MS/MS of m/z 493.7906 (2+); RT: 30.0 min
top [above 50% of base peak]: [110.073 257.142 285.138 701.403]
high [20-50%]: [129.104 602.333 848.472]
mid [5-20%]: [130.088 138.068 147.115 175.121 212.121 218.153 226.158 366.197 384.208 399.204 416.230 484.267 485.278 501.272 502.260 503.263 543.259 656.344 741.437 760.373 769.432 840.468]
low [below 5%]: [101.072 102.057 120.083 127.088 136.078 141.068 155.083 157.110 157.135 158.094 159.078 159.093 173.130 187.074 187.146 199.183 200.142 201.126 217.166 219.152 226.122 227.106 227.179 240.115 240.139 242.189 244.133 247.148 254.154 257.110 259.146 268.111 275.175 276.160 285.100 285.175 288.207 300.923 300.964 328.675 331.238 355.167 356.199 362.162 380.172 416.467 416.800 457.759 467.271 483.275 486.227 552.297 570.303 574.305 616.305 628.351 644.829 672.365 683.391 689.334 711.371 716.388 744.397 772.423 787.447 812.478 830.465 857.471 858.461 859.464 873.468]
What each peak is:
- y1+ +K, 147.115
- y2+ +A, 218.153
- y3+ +I, 331.238
- y8+, 830.465
- b5+, 543.259
- b6+ +L, 656.344
- b6++, 328.675
- b7+ +I, 769.432
- b8+ +A, 840.468
- y1-H2O+, 129.104
- y1-NH3+, 130.088
- y2-H2O+, 200.142
- y2-NH3+, 201.126
- a6+, 628.351
- a7+, 741.437
- a8+, 812.478
- precursor-NH3++, 485.278
- immonium E, 102.057
Leading candidate: RGAEELIAK (probable)
Mods: none
Chemical formula: C42H75N13O14
Theoretical neutral mass: 985.5556 Da
Intensity explained: 21%
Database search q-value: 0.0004
Order not shown by the fragments: G2-E5
Probably co-isolated: HFVVSPGSR/2 at m/z 493.27, with y1+ 175.121, b2+ 285.138, b3+ 384.208, y4+ 416.230, b4+ 483.275, y5+ 503.263, y6+ 602.333, y7+ 701.403, y8+ 848.472

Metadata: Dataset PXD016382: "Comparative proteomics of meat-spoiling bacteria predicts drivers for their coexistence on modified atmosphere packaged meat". Sample conditions: material: bacterial cells; medium: meat simulation medium; time: exponential growth phase. The digestion used trypsin. Run on Q Exactive HF-X, fragmented with HCD.